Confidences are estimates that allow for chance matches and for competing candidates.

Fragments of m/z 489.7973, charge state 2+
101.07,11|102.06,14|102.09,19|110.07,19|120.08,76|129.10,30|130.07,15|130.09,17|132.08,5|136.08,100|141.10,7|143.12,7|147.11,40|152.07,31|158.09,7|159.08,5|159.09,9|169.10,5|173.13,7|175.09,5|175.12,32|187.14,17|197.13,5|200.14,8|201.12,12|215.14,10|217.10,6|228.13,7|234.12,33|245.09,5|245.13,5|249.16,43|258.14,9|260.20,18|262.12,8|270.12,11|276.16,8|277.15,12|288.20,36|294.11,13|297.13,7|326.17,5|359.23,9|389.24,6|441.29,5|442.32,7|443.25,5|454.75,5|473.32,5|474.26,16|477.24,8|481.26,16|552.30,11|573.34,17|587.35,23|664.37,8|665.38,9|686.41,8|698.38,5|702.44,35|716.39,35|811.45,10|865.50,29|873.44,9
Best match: IYELTVIK - 0.70; or IYELTVLK - 0.20
The I/L forms fit the peaks equally well.
Neutral mass: 977.580 Da
Labelled peaks (first sequence): 102.06 -> imm E | 129.10 -> y1-H2O | 130.09 -> y1-NH3 | 136.08 -> imm Y | 147.11 -> y1 | 249.16 -> a2 | 260.20 -> y2 | 277.15 -> b2 | 443.25 -> internal ELTV | 702.44 -> y6 | 865.50 -> y7

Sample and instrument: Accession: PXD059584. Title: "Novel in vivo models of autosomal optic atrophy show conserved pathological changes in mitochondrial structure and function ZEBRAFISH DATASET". The sample is from Danio rerio. Experimental condition: material: larval heads. For digestion, trypsin was used. Tandem mass spectra were obtained on Q Exactive. Fragment m/z values are singly charged equivalents where a charge could be assigned, and as recorded otherwise.